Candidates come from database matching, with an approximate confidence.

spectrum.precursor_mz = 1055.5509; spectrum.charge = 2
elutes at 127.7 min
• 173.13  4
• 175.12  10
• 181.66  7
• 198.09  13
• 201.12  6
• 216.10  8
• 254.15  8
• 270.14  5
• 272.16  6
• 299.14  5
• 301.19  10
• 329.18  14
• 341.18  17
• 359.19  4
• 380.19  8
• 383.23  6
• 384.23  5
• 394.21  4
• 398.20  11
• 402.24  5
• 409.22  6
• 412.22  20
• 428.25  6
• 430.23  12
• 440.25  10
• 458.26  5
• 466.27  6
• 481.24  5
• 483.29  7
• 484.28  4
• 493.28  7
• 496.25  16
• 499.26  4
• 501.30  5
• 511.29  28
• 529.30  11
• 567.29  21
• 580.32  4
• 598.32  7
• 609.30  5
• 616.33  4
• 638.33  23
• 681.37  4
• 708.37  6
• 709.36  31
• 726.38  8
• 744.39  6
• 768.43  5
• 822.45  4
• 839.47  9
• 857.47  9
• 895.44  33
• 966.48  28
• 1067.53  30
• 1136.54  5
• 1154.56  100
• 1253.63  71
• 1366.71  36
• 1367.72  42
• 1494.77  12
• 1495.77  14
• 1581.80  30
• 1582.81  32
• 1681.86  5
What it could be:
1. ASGLTVSQLVSTAWAAASSFR, 99%
Modified residues: none
Elemental formula: C93H148N26O30
Theoretical neutral mass: 2109.0855 Da
Precursor mass error: +0.8 ppm
Intensity explained: 83%
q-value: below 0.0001
From protein: Catalase-peroxidase (katG, P9WIE5)
Species: Mycobacterium tuberculosis
Assigned peaks: {"173.13": "internal TV-CO", "175.12": "y1", "198.09": "b3-H2O", "201.12": "internal TV", "216.10": "b3", "254.15": "internal GLT-H2O", "272.16": "internal GLT", "301.19": "a4", "329.18": "b4", "359.19": "internal SGLT", "402.24": "a5", "409.22": "y3", "412.22": "b5-H2O", "428.25": "internal VSQL", "430.23": "b5", "496.25": "y4", "501.30": "a6", "511.29": "b6-H2O", "529.30": "b6", "567.29": "y5", "598.32": "b7-H2O", "616.33": "b7", "638.33": "y6", "709.36": "y7", "726.38": "b8-H2O", "744.39": "b8", "839.47": "b9-H2O", "857.47": "b9", "895.44": "y8", "966.48": "y9", "1067.53": "y10", "1136.54": "y11-H2O", "1154.56": "y11", "1253.63": "y12", "1366.71": "y13", "1367.72": "y13 M+1", "1494.77": "y14", "1495.77": "y14 M+1", "1581.80": "y15", "1582.81": "y15 M+1"}

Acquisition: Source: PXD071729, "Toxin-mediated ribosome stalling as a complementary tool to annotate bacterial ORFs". The sample derives from Mycobacterium tuberculosis H37Rv. The study uses induction of the ribosome-stalling toxin VapC4 in Mycobacterium tuberculosis to find newly synthesized proteins and help annotate open reading frames. A vapC4 expression plasmid was induced (or not) with anhydrotetracycline in a parental strain and a vapBC4 deletion strain, and nascent proteins were labelled and enriched. Digestion: trypsin. Spectra from Orbitrap Eclipse.